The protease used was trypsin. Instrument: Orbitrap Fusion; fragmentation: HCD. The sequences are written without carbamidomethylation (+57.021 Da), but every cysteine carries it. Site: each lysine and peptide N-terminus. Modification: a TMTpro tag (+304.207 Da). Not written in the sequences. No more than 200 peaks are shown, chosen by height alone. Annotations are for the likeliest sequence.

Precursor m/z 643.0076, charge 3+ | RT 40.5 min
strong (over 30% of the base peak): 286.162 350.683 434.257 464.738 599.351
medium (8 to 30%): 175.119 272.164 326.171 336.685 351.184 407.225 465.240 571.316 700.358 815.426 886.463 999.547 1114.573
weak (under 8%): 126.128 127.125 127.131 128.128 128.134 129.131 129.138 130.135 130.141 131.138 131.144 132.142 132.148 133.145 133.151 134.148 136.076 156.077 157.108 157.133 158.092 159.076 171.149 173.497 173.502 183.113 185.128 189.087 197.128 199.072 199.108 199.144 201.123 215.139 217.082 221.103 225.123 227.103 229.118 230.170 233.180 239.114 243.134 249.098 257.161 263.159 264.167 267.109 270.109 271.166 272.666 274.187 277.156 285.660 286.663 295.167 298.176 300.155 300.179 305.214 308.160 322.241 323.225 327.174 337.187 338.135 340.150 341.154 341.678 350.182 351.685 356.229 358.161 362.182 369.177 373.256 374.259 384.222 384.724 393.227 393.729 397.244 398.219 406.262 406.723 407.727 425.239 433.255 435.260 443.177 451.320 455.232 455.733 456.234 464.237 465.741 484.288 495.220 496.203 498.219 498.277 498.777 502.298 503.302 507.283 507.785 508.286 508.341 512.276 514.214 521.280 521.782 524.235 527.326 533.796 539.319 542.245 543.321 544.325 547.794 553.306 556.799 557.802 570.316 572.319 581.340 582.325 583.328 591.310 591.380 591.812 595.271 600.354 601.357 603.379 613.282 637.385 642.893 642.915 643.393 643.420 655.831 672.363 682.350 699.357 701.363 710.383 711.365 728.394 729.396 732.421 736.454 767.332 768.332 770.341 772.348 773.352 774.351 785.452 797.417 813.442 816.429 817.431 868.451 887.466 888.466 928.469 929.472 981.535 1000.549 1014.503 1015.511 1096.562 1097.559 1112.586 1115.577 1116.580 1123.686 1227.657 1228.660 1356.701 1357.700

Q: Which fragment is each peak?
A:
y1 +R	175.119
y2 +V	274.187
y3 +V	373.256
y4 +E	502.298
y5 +P	599.351
y5^2+	300.179
y6 +E	728.394
y7 +S	815.426
y8 +A	886.463
y9 +L	999.547
y10 +D	1114.573
y11 +L	1227.657
y12 +E	1356.701
b1 +E	434.257
b2 +H	571.316
b2^2+	286.162
b3 +E	700.358
b3^2+	350.683
b4 +L	813.442
b4^2+	407.225
b5 +D	928.469
b5^2+	464.738
b6^2+ +L	521.280
b7 +A	1112.586
b7^2+	556.799
y1-H2O	157.108
y1-NH3	158.092
y2-NH3	257.161
y3-NH3	356.229
y4-H2O	484.288
y5-H2O	581.340
y5-NH3	582.325
y6-H2O	710.383
y6-NH3	711.365
y7-H2O	797.417
y8-H2O	868.451
y9-H2O	981.535
y10-H2O	1096.562
b2-H2O	553.306
b2-H2O^2+	277.156
b3-H2O	682.350
b3-H2O^2+	341.678
b4-H2O^2+	398.219
b5-H2O^2+	455.733
b6-H2O^2+	512.276
b7-H2O^2+	547.794
b8-H2O^2+	591.310
b9-H2O^2+	655.831
a1	406.262
a2	543.321
a3	672.363
a4	785.452
internal-LA-CO	157.133
internal-AS	159.076
internal-VV-CO	171.149
internal-LA	185.128
internal-SE-CO	189.087
internal-SE-H2O	199.072
internal-EP-CO	199.108
internal-VV	199.144
internal-LD-CO	201.123
internal-EL-CO	215.139
internal-SE	217.082
internal-EL-H2O	225.123
internal-EP	227.103
internal-LD	229.118
internal-HE-CO	239.114
internal-EL	243.134
internal-HE-H2O	249.098
internal-HE	267.109
internal-DLA	300.155
internal-PEV-H2O	308.160
internal-PEV	326.171
internal-ELD-H2O	340.150
internal-ELD	358.161
internal-PEVV	425.239
internal-SEPE	443.177
internal-HELD	495.220
tag ion	305.214
tag reporter	126.128
tag reporter	127.125
tag reporter	127.131
tag reporter	128.128
tag reporter	128.134
tag reporter	129.131
tag reporter	129.138
tag reporter	130.135
tag reporter	130.141
tag reporter	131.138
tag reporter	131.144
tag reporter	132.142
tag reporter	132.148
tag reporter	133.145
tag reporter	133.151
tag reporter	134.148
b2^2+ iso1	286.663
internal-PEV iso1	327.174
internal-ELD-H2O iso1	341.154
b3^2+ iso1	351.184
b3^2+ iso2	351.685
y3 iso1	374.259
b4^2+ iso1	407.727
b1 iso1	435.260
b5-H2O^2+ iso1	456.234
b5^2+ iso1	465.240
b5^2+ iso2	465.741
y4 iso1	503.302
b6^2+ iso1	521.782
a2 iso1	544.325
b2 iso1	572.319
y5-NH3 iso1	583.328
b8-H2O^2+ iso1	591.812
y5 iso1	600.354
y5 iso2	601.357
b3 iso1	701.363
y6 iso1	729.396
y7 iso1	816.429
y7 iso2	817.431
y8 iso1	887.466
y8 iso2	888.466
b5 iso1	929.472
y9 iso1	1000.549
y10-H2O iso1	1097.559
y10 iso1	1115.577
y10 iso2	1116.580
y11 iso1	1228.660
y12 iso1	1357.700

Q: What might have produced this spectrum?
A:
  EHELDLASEPEVVR (firm)

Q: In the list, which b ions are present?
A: b1, b2, b3, b4, b5, b6 and b7.